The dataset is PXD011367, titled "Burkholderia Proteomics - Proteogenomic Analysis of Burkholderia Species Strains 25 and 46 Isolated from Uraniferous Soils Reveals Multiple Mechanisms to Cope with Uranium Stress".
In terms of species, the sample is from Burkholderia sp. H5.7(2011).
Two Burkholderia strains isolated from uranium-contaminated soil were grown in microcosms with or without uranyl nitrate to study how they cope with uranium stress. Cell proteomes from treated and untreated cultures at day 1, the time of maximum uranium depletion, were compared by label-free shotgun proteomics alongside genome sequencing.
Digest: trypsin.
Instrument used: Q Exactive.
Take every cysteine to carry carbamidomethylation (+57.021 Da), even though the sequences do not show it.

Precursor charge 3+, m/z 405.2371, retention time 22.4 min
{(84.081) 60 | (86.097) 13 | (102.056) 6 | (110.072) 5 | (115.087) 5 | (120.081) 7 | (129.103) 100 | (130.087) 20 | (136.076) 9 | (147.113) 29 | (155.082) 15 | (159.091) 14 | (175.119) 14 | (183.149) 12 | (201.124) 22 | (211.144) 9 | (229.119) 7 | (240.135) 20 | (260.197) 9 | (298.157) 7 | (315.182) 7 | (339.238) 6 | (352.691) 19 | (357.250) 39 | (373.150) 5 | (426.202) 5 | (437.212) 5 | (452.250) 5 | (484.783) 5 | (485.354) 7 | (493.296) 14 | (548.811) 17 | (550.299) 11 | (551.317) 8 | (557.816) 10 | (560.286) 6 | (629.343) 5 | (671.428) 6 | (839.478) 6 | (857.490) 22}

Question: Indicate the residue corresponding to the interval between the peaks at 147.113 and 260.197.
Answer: The gap comes to 113.084. The residue that fits is leucine or isoleucine (L/I), residue mass 113.084.

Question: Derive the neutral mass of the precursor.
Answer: 1212.689 Da; that is (m/z − 1.00728) times 3.

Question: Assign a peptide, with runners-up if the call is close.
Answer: VEKGEWKPLK
Certainty: high

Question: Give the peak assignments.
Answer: {"147.113": "y1", "260.197": "y2", "357.250": "y3", "671.428": "y5", "857.490": "y7", "493.296": "y8^2+", "557.816": "y9^2+", "229.119": "b2", "129.103": "y1-H2O", "130.087": "y1-NH3", "339.238": "y3-H2O", "839.478": "y7-H2O", "484.783": "y8-NH3^2+", "548.811": "y9-H2O^2+", "201.124": "a2", "183.149": "int. PL-CO", "211.144": "int. PL", "315.182": "int. WK", "373.150": "int. GEW", "84.081": "immonium K-NH3", "86.097": "immonium L/I", "102.056": "immonium E", "159.091": "immonium W"}

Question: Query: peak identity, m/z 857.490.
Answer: Ion: y7. m/z: 857.490. Corresponds to the last 7 residues (GEWKPLK), charge 1+.